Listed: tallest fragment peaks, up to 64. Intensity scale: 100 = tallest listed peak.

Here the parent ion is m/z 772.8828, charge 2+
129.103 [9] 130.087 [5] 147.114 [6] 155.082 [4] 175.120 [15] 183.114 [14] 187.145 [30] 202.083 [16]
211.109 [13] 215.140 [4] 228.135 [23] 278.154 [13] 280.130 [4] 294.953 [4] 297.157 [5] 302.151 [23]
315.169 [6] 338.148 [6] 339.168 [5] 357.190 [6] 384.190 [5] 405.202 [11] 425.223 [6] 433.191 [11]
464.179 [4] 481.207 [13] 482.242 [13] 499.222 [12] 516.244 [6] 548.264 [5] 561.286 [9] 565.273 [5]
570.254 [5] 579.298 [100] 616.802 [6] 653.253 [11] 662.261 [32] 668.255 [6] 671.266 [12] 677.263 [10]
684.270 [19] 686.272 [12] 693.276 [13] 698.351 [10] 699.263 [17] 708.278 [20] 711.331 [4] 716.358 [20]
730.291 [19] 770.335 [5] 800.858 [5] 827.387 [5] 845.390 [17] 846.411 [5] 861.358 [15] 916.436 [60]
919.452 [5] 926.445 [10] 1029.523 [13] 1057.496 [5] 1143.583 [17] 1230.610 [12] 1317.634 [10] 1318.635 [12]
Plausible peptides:
1. LNSSNIAEHPGFMK (0.99)
Modified residues: none | Calculated mass: 1543.7453 Da | Error: +3.7 ppm | Bonds covered: 10 of 13 | Source protein: CCR4-NOT transcription complex subunit 10 (CNOT10, Q9H9A5) | Position in protein: 273-286 | Taxon: Homo sapiens | Order taken from the database: L1-N2, S4-N5, A7-E8
Marked peaks:
y1: 147.114
y2: 278.154
y3: 425.223
y4: 482.242
y5: 579.298
y6: 716.358
y8: 916.436
y9: 1029.523
y11: 1230.610
y12: 1317.634
b2: 228.135
b3: 315.169
b5: 516.244
y1-H2O: 129.103
y1-NH3: 130.087
y7-H2O: 827.387
b2-NH3: 211.109
b3-H2O: 297.157
b4-H2O: 384.190
b5-NH3: 499.222
int PG: 155.082
int NS: 202.083
int PGF: 302.151
int AEH: 338.148
int PGFM: 433.191
y12+i: 1318.635

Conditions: Taxon: Homo sapiens. Fragmented using HCD.